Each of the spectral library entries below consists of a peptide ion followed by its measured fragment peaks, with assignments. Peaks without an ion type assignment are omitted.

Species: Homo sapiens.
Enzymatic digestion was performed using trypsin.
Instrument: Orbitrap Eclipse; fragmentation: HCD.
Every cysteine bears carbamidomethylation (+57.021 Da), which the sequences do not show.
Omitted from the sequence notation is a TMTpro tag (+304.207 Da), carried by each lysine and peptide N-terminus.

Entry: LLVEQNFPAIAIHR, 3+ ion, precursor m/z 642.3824
  110.071:59 H immonium
  120.081:364 F immonium
  141.102:61 PA-CO internal
  169.097:132 PA internal
  175.119:226 y1
  229.118:49 VE internal
  240.098:155 EQ-H2O internal
  243.109:64 QN internal
  258.108:49 EQ internal
  282.181:78 PAI internal
  295.151:121 y2-NH3
  305.214:93 tag ion
  312.178:97 y2
  353.218:151 PAIA internal
  389.240:81 y7 2+
  390.303:100 a1
  418.298:481 b1
  425.262:72 y3
  496.299:205 y4
  503.388:46 a2
  531.382:889 b2
  602.456:66 a3
  609.383:162 y5
  630.450:724 b3
  680.420:226 y6
  759.493:356 b4
  760.446:70 y7-NH3
  777.472:999 y7
  887.551:138 b5
  924.539:90 y8
  1001.594:107 b6
  1038.582:74 y9
Est. probability: 99%

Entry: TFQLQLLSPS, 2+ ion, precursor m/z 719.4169
  120.081:117 F immonium
  185.092:134 y2-H2O
  201.123:66 LS internal
  203.102:759 y2
  227.175:38 LL internal
  242.150:169 QL internal
  272.124:42 y3-H2O
  276.134:42 FQ internal
  290.134:141 y3
  305.214:69 tag ion
  314.207:33 LLS internal
  406.261:180 b1
  553.330:316 b2
  653.394:105 a3
  681.388:999 b3
  766.478:63 a4
  794.472:453 b4
  894.532:47 a5
  922.529:584 b5
  1035.612:204 b6
Est. probability: 99%

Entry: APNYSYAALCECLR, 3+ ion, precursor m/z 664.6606
  136.075:999 Y immonium
  158.092:32 y1-NH3
  175.119:155 y1
  207.112:51 YA-CO internal
  212.103:72 PN internal
  223.107:64 YS-CO internal
  233.092:57 YS-H2O internal
  235.107:48 YA internal
  246.127:44 LC-CO internal
  251.102:40 YS internal
  271.176:34 y2-NH3
  272.070:27 CE-H2O internal
  274.121:47 LC internal
  288.203:44 y2
  290.080:72 CE internal
  305.214:93 tag ion
  348.256:102 a1
  376.251:790 b1
  419.225:53 YAAL internal
  431.207:52 y3-NH3
  448.233:103 y3
  450.111:62 CEC internal
  559.352:42 a3
  577.275:103 y4
  587.346:672 b3
  722.414:64 a4
  737.306:387 y5
  750.409:103 b4
  819.431:367 b5-H2O
  837.440:176 b5
  850.389:233 y6
  921.426:295 y7
  992.463:224 y8
  1155.526:97 y9
  1242.557:41 y10
Est. probability: 99%